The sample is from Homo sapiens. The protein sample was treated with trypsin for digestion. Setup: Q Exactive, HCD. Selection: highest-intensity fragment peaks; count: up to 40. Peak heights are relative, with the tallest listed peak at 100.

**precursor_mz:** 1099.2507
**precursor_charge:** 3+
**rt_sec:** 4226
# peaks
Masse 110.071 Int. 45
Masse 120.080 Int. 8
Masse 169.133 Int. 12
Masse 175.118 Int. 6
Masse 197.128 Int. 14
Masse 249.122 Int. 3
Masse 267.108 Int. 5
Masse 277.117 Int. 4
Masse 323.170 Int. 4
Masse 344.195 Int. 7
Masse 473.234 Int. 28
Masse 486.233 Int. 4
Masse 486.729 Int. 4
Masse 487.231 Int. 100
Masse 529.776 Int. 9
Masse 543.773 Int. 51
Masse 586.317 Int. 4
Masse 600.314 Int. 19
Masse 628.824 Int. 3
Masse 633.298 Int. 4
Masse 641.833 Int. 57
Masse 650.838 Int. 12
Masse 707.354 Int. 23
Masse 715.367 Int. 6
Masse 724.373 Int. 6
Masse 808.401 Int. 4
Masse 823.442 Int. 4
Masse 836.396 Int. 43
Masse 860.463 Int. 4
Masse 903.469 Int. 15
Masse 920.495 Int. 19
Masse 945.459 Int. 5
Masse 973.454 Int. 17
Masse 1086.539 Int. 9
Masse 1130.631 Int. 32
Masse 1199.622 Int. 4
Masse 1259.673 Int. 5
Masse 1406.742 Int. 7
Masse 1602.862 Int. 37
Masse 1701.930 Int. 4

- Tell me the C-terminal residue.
  It is arginine (R).

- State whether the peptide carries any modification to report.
  Yes, the peptide is modified: a TMT 6/10/11-plex tag on the N-terminus.

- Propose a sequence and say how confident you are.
  [TMT6plex]-YAQDEHLITFFVPVFEPLPPQYFIR, probability 99%

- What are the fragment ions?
  175.12: y1, 823.44: y6, 920.50: y7, 1130.63: y9, 1259.67: y10, 1406.74: y11, 1602.86: y13, 1701.93: y14, 707.35: b4, 836.40: b5, 973.45: b6, 487.23: b6++, 1086.54: b7, 543.77: b7++, 1199.62: b8, 600.31: b8++, 650.84: b9++, 724.37: b10++, 903.47: y7-NH3, 641.83: b9-H2O++, 715.37: b10-H2O++, 808.40: a5, 945.46: a6, 169.13: internal VP-CO, 197.13: internal VP, 249.12: internal TF, 267.11: internal EH, 277.12: internal FE, 323.17: internal PPQ, 344.20: internal FVP, 473.23: internal PVFE, 486.23: internal PPQY, 633.30: internal PPQYF, 110.07: immonium H, 120.08: immonium F

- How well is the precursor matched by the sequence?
  The m/z should be 1099.2513 in theory, so the error is -0.5 ppm.

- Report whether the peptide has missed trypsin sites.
  No, none.